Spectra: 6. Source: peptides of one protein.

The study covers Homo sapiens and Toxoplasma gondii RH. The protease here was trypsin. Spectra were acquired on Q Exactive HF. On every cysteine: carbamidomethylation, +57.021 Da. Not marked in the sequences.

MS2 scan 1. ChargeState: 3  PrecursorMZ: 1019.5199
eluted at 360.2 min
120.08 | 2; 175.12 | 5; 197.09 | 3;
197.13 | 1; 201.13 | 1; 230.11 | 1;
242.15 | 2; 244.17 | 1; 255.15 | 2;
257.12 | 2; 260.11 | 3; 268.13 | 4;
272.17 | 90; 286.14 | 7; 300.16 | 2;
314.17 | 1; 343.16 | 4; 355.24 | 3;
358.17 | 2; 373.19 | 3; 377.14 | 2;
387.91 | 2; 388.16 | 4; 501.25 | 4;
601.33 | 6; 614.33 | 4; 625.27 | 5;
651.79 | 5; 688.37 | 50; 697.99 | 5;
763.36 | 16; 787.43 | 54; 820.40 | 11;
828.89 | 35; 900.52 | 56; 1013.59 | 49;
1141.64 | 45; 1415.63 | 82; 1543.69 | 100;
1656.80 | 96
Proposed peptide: (ac)-ATAGQTDEGDRASLQLMQQLLVSTLDPR (99%)
Peak identities:
mz,ion
175.12,y1
197.09,b2-H2O
201.13,int. SL
230.11,int. QT
242.15,int. LQ
255.15,y2-NH3
257.12,int. QQ
260.11,int. MQ
268.13,b3-H2O
272.17,y2
286.14,b3
343.16,b4
355.24,int. LQL
373.19,int. QLM
388.16,int. MQQ
501.25,int. QLMQ
601.33,y5
651.79,b13(2+)
688.37,y6
763.36,b15-H2O(2+)
787.43,y7
828.89,b16(2+)
900.52,y8
1013.59,y9
1141.64,y10
1415.63,b14
1543.69,b15
1656.80,b16

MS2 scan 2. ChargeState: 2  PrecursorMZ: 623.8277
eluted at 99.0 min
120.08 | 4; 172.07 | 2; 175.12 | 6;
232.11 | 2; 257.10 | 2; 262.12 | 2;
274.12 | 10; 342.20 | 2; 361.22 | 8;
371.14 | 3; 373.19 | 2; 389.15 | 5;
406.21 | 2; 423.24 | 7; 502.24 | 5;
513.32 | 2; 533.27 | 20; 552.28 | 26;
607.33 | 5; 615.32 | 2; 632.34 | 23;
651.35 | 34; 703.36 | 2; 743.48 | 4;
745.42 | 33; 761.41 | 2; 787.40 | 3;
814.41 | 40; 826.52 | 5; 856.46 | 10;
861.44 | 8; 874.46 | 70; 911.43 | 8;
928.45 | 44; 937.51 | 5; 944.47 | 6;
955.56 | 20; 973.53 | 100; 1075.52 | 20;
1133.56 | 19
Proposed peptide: ICVELVGDVSR (99%)
Peak identities:
mz,ion
175.12,y1
274.12,b2
342.20,int. VEL
361.22,y3
371.14,int. CVE-H2O
373.19,b3
389.15,int. CVE
502.24,b4
533.27,y5
615.32,b5
632.34,y6
745.42,y7
856.46,y8-H2O
874.46,y8
973.53,y9
1133.56,y10
Apparently also in the isolation window: GNFNYVEFTR, charge 2, m/z 623.80; its peaks: b2 172.07, y3 423.24, y4 552.28, y5 651.35, y6 814.41, y7 928.45, y8 1075.52

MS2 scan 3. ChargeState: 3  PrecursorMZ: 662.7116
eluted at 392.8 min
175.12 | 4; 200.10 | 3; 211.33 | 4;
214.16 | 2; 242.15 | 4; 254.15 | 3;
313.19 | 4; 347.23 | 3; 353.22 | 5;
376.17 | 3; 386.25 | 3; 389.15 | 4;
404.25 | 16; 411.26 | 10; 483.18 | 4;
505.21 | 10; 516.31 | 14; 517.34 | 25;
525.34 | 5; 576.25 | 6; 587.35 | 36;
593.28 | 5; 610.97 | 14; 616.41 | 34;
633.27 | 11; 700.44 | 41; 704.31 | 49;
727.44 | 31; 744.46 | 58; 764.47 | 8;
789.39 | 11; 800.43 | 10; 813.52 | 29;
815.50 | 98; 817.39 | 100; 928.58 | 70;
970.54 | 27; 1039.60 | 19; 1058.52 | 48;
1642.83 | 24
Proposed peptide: APFMEQLLQLAQVLGTVK (99%)
Peak identities:
mz,ion
200.10,int. AQ
214.16,int. QL-CO
242.15,int. QL
313.19,int. QLA
347.23,y3
376.17,int. PFM
386.25,y4-H2O
404.25,y4
505.21,int. PFME
517.34,y5
576.25,b5
616.41,y6
633.27,int. PFMEQ
704.31,b6
727.44,y7-NH3
744.46,y7
815.50,y8
817.39,b7
928.58,y9
1039.60,y10-NH3

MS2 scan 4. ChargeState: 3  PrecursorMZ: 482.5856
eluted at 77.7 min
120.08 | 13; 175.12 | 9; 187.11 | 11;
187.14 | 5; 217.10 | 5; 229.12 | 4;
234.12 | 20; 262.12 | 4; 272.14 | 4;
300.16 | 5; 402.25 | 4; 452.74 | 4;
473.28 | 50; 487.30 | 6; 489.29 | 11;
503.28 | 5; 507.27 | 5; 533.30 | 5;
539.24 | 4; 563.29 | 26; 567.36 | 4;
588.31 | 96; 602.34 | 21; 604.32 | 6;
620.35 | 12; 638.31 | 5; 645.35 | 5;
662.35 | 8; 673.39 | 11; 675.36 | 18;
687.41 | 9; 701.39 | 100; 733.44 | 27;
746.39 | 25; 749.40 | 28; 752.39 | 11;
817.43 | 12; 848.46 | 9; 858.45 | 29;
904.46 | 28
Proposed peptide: DVVLDSAAADKWR (99%)
Peak identities:
mz,ion
175.12,y1
187.11,a2
452.74,y8(2+)
489.29,y3
604.32,y4
675.36,y5
746.39,y6
817.43,y7
904.46,y8

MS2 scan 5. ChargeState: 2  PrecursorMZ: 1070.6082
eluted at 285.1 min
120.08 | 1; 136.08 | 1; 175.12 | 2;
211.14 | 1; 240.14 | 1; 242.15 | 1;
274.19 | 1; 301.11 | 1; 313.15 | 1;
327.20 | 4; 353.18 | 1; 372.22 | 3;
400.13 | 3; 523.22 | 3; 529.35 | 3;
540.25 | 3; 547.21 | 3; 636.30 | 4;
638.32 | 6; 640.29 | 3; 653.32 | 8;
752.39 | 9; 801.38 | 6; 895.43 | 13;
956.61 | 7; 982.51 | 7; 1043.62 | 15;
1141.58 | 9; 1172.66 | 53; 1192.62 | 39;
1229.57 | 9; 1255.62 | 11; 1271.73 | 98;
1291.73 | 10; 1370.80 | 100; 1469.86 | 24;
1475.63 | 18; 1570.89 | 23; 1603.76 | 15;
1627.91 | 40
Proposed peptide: LVNADGTVVVESNSLLAAIVR (99%)
Peak identities:
mz,ion
175.12,y1
274.19,y2
301.11,int. NAD
327.20,b3
529.35,y5
653.32,b7-H2O
752.39,b8-H2O
1043.62,y10
1172.66,y11
1271.73,y12
1370.80,y13
1469.86,y14
1570.89,y15
1627.91,y16

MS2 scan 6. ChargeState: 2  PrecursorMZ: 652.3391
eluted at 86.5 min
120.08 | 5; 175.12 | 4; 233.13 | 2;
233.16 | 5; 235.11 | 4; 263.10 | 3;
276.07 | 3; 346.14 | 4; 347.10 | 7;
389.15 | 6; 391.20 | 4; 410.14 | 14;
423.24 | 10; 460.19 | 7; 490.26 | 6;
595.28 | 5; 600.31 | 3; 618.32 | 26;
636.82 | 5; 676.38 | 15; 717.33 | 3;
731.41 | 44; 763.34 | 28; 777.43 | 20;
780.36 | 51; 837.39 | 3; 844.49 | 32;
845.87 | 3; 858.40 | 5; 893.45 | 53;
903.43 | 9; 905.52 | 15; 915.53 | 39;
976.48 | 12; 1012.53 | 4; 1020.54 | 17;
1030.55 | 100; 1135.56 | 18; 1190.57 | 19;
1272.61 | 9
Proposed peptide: LCDALIQVSER (99%)
Peak identities:
mz,ion
175.12,y1
276.07,int. CD
347.10,int. CDA
389.15,b3
391.20,y3
460.19,b4
490.26,y4
600.31,y5-H2O
618.32,y5
731.41,y6
844.49,y7
915.53,y8
1030.55,y9
1190.57,y10
Apparently also in the isolation window: DFM(ox)IQGGDFTR, charge 2, m/z 651.79; its peaks: b2 263.10, b3 410.14, y3 423.24, y5 595.28, y7 780.36, y8 893.45

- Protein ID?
  HEAT repeat-containing protein (BN1205_012790, B9PYG8, Toxoplasma gondii).

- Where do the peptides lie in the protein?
  ATAGQTDEGDRASLQLMQQLLVSTLDPR (2-29), DVVLDSAAADKWR (92-104), LVNADGTVVVESNSLLAAIVR (499-519), LCDALIQVSER (562-572), ICVELVGDVSR (756-766), APFMEQLLQLAQVLGTVK (932-949).

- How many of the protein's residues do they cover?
  102 of its 971 residues (11%).